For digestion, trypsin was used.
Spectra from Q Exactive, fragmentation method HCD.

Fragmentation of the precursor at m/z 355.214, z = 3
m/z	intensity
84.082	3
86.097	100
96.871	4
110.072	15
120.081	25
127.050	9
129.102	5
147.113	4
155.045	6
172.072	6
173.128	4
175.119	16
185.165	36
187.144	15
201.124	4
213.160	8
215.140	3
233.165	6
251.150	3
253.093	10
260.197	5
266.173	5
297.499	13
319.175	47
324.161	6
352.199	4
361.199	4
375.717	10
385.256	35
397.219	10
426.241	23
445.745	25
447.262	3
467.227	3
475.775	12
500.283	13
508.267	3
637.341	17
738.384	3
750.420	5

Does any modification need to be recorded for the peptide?
Nope.

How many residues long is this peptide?
Number of residues: 9.

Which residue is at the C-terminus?
R (arginine).

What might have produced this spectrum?
LVTLHDPIR
Reliability: 99%

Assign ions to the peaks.
imm. L/I (86.097) | imm. H (110.072) | int VT-CO (173.128) | y1 (175.119) | a2 (185.165) | int TL-CO (187.144) | int VT (201.124) | b2 (213.160) | int TL (215.140) | int LH (251.150) | int HD (253.093) | y5++ (319.175) | int TLH (352.199) | y6++ (375.717) | y3 (385.256) | y7++ (426.241) | int TLHD (467.227) | y8++ (475.775) | y4 (500.283) | y5 (637.341) | y6 (750.420)

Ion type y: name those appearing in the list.
y1, y3, y4, y5, y6, y7 and y8.

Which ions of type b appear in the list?
b2.

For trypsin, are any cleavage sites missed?
No missed sites.